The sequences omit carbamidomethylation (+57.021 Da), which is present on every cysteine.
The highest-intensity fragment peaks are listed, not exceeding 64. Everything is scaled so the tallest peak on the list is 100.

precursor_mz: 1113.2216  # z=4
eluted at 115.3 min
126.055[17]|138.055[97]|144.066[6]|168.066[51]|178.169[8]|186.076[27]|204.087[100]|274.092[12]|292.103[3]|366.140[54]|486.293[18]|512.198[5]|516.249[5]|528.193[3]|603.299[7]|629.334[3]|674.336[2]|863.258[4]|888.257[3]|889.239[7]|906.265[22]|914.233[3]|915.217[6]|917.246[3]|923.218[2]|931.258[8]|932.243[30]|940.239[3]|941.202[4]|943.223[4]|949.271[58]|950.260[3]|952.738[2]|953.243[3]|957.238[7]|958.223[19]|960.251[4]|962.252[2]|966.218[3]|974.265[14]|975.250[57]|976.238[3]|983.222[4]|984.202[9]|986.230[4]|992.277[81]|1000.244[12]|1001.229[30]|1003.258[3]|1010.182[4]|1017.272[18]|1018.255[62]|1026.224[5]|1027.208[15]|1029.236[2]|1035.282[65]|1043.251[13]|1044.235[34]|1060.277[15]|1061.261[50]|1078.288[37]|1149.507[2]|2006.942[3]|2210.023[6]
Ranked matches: unidentified
Observed mass: 4448.857 Da

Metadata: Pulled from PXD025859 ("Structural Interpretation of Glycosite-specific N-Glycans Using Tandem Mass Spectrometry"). The sample: organism: Mus musculus; material: brain; treatment: untreated; extract: C18 desalting, MAX then HILIC glycopeptide enrichment. Enzyme used for proteolysis: trypsin. The instrument in this experiment was Orbitrap Fusion Lumos; ions were fragmented by HCD.